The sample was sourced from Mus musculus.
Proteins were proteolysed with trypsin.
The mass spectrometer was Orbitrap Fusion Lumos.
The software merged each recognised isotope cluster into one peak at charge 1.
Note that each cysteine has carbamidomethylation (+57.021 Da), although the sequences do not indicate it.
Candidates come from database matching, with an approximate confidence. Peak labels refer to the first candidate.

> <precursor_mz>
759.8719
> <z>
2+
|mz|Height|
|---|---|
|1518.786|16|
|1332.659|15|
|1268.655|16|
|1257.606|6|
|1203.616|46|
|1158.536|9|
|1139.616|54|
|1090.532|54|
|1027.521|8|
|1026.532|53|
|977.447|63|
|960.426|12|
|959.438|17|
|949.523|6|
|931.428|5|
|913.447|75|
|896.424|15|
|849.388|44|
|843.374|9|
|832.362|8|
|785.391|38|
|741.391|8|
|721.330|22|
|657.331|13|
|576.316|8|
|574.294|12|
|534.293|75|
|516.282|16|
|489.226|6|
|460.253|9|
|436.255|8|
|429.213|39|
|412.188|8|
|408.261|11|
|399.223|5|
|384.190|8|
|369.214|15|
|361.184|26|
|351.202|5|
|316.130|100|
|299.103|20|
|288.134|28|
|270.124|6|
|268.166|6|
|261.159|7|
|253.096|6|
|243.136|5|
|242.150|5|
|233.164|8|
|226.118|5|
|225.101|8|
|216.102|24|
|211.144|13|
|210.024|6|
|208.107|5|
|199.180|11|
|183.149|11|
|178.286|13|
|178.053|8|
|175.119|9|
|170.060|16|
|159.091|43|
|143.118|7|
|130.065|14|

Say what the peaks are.
721.330 y6, 849.388 y7, 977.447 y8, 1090.532 y9, 1203.616 y10, 1332.659 y11, 316.130 b2, 429.213 b3, 1026.532 b8, 1139.616 b9, 832.362 y7-NH3, 959.438 y8-H2O, 960.426 y8-NH3, 288.134 a2, 242.150 LQ internal, 243.136 EL internal, 159.091 Imm-W

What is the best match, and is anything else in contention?
WELLQQLDLSNC
Probability: 85%
Not ruled out: none

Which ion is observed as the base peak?
The identity of the m/z 316.130 peak is b2: the first 2 residues (WE), charge 1+.

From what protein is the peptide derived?
Keratin, type II cytoskeletal 73 (Krt73, Q6NXH9), residues 163 to 174; it is shared, with other genes numbering 1.

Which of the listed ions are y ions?
y6, y7, y8, y9, y10 and y11.

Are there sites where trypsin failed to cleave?
None.